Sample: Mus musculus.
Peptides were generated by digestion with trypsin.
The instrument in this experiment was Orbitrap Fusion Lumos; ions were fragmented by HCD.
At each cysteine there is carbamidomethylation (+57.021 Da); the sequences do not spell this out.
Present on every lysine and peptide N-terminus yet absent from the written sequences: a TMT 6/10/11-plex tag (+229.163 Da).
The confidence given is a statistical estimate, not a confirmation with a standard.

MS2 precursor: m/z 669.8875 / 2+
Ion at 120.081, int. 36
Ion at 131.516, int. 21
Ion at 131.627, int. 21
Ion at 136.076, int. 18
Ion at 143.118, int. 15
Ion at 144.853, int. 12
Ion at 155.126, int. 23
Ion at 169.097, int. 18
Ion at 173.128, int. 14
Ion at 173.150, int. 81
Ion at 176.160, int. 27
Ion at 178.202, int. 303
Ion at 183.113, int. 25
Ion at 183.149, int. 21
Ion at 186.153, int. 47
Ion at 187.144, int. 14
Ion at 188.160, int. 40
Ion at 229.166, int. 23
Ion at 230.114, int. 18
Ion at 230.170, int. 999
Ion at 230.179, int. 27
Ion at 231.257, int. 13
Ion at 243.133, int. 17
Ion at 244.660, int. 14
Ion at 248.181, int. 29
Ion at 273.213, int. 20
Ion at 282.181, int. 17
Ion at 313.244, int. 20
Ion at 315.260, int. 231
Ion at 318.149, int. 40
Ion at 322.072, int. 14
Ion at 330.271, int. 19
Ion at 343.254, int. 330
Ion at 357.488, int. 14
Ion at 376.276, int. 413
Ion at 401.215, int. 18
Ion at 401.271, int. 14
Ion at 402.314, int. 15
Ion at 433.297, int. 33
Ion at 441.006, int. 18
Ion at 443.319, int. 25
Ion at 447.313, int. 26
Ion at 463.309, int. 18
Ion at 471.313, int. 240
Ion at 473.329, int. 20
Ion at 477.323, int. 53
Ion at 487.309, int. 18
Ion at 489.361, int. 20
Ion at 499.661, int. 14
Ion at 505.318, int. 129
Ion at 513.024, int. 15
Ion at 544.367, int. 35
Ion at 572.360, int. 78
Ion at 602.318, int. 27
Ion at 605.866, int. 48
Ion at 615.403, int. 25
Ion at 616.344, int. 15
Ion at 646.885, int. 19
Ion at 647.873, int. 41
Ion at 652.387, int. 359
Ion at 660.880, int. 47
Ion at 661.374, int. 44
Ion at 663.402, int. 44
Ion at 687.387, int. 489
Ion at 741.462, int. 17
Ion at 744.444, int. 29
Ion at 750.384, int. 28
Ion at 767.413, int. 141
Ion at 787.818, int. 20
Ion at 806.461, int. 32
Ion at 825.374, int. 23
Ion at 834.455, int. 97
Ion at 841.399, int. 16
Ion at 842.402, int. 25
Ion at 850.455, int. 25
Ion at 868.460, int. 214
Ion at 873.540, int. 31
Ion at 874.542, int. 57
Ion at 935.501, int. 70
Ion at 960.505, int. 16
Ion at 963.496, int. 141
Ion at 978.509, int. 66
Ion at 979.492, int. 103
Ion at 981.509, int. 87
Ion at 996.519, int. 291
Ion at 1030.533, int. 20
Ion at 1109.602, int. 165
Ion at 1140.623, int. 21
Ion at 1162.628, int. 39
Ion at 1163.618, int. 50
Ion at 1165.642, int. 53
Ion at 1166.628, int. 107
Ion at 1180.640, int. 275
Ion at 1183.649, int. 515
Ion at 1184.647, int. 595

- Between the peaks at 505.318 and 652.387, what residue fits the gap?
  The separation is 147.069, consistent with phenylalanine (F) at residue mass 147.068.

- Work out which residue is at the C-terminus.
  K (lysine).

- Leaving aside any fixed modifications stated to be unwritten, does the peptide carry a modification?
  The answer is no.

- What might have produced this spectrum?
  IQTDFEK
How sure: 99%
Alternatives: none in contention

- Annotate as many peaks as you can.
  intact tag at 230.17; b4+ at 687.39; y1+ at 376.28; y3+ at 652.39; b1+ at 343.25; y6+ at 996.52; b2+ at 471.31; a1+ at 315.26; y5+ at 868.46; y4+ at 767.41; b6+ at 963.50; y2+ at 505.32; y6-NH3+ at 979.49; b5+ at 834.46; b3+ at 572.36; a6+ at 935.50; y6-H2O+ at 978.51; precursor-H2O++ at 660.88; precursor-NH3++ at 661.37; F immonium at 120.08; a3+ at 544.37; a5+ at 806.46; y4-NH3+ at 750.38; y5-H2O+ at 850.46; a2+ at 443.32; y2-H2O+ at 487.31; internal-QT at 230.11

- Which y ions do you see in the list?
  y1, y2, y3, y4, y5 and y6.

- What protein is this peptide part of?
  Splicing factor 3A subunit 3 (Sf3a3, Q9D554), residues 213 to 219.

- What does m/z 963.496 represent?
  The identity of the m/z 963.496 peak is b6+: the first 6 residues (IQTDFE), charge 1+.

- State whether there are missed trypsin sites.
  There are none.